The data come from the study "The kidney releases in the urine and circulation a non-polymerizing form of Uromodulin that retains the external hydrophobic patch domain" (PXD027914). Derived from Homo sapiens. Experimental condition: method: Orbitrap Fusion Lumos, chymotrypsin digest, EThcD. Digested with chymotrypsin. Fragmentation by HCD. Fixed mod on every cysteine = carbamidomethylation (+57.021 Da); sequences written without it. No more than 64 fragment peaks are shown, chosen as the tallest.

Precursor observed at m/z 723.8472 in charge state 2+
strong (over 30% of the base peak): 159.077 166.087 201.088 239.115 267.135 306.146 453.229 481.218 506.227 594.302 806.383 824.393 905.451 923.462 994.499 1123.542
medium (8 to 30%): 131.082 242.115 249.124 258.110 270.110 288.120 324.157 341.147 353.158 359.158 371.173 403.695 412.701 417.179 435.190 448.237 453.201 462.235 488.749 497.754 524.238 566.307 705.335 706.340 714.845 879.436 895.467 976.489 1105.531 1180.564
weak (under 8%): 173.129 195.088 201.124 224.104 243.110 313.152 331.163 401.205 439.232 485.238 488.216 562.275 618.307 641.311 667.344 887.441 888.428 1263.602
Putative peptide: THNQLETVAEGTF (0.99)
Modified residues: none | Molecular formula: C62H95N17O23 | Error: +0.8 ppm | Share of listed intensity explained: 90% | Protein match: Carboxypeptidase N subunit 2 (CPN2, P22792) | Position in protein: 297-309 | Residues whose order the peaks leave open: T1-H2, E6-T7
Labelled peaks: 166.087 (y_1), 267.135 (y_2), 324.157 (y_3), 453.201 (y_4), 524.238 (y_5), 239.115 (b_2), 353.158 (b_3), 481.218 (b_4), 594.302 (b_5), 824.393 (b_7), 412.701 (b_7^2+), 923.462 (b_8), 462.235 (b_8^2+), 994.499 (b_9), 497.754 (b_9^2+), 1123.542 (b_10), 562.275 (b_10^2+), 1180.564 (b_11), 641.311 (b_12^2+), 249.124 (y_2-H2O), 306.146 (y_3-H2O), 435.190 (y_4-H2O), 506.227 (y_5-H2O), 706.340 (y_7-H2O), 705.335 (b_6-H2O), 806.383 (b_7-H2O), 403.695 (b_7-H2O^2+), 905.451 (b_8-H2O), 453.229 (b_8-H2O^2+), 976.489 (b_9-H2O), 488.749 (b_9-H2O^2+), 1105.531 (b_10-H2O), 1263.602 (b_12-H2O), 566.307 (a_5), 895.467 (a_8), 714.845 (parent-H2O^2+), 131.082 (int. GT-CO), 159.077 (int. GT), 173.129 (int. TV-CO), 201.088 (int. AE), 201.124 (int. TV), 243.110 (int. NQ), 258.110 (int. AEG), 270.110 (int. EGT-H2O), 288.120 (int. EGT), 359.158 (int. AEGT), 401.205 (int. ETVA), 485.238 (int. NQLE)